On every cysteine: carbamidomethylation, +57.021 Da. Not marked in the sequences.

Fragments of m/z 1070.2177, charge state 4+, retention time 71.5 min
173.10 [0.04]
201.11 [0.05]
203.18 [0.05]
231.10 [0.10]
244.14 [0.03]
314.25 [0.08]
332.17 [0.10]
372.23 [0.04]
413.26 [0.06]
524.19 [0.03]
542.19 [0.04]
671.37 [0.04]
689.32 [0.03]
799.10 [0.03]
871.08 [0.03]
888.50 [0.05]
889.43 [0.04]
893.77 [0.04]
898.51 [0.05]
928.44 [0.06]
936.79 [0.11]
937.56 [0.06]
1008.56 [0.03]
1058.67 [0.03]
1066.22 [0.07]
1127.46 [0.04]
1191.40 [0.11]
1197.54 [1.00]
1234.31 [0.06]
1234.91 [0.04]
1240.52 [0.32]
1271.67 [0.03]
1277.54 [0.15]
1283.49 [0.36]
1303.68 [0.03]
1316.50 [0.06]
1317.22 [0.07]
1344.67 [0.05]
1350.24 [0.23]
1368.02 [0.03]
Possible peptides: {"TETVEEPIEDEAEAEKEEATEDEAEVEEEEEDKDKPK": "90%"}
PTMs: none
Calculated monoisotopic mass: 4276.8402 Da
Precursor error: +0.4 ppm
Explained intensity: 74%
Bonds covered: 9 of 36
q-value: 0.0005
From protein: Endoplasmin (hsp90b1, Q7T3L3)
Location: 286-322
Taxon: Danio rerio
Observed mass: 4276.842 Da
Order not fixed by the main ion series: T1-E2, P7-A14, K16-D34, P36-K37
Fragment annotation:
ion	m/z
a2	203.18
b2	231.10
y2	244.14
b3-H2O	314.25
b3	332.17
y3	372.23
b4-H2O	413.26
b5-H2O	542.19
b6-H2O	671.37
b6	689.32
y31-H2O+++	1191.40
y31+++	1197.54
y32+++	1240.52
y33-H2O+++	1277.54
y33+++	1283.49
y22++	1303.68
y34+++	1316.50
y35+++	1350.24
y23++	1368.02

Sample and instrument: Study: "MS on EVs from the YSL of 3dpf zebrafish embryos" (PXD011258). This one is from Danio rerio. Embryos dissociated with collagenase I; exosomes isolated from supernatant by ultracentrifugation; GFP-trap enrichment; nanoLC C18 100 min gradient on Orbitrap Fusion, HCD with ion trap MS2. Recorded for this sample: material: extracellular vesicles. Proteins were proteolysed with trypsin. Instrument: LTQ Orbitrap (fragmentation by HCD). The fragment scans are low resolution (about ±0.5 m/z).